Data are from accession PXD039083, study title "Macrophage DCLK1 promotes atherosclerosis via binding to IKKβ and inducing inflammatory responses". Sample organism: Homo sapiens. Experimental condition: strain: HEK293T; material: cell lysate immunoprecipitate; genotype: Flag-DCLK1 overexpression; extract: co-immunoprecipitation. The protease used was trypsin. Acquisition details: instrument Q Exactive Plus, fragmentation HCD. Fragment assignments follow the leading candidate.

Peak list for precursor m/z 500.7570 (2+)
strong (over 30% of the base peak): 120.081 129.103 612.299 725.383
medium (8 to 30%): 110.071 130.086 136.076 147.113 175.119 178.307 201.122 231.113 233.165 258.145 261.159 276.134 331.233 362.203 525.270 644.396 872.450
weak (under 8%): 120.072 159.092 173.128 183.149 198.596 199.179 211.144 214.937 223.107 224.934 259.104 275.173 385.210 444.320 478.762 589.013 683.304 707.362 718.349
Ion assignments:
  612.299 y(5)
  120.081 Imm-F
  725.383 y(6)
  129.103 y(1)-H2O
  276.134 b(3)
  362.203 y(3)
  233.165 internal-FL-CO
  872.450 y(7)
  147.113 y(1)
  136.076 Imm-Y
  525.270 y(4)
  261.159 internal-FL
  258.145 y(2)-NH3
  201.122 internal-LS
  130.086 y(1)-NH3
  173.128 internal-LS-CO
  275.173 y(2)
Putative peptide: GAFLSYSQK
Posterior probability: 99%
Modified residues: none
Formula: C46H69N11O14
Taxon: Homo sapiens
Observed mass: 999.499 Da
Stretches of unproven order: G1-A2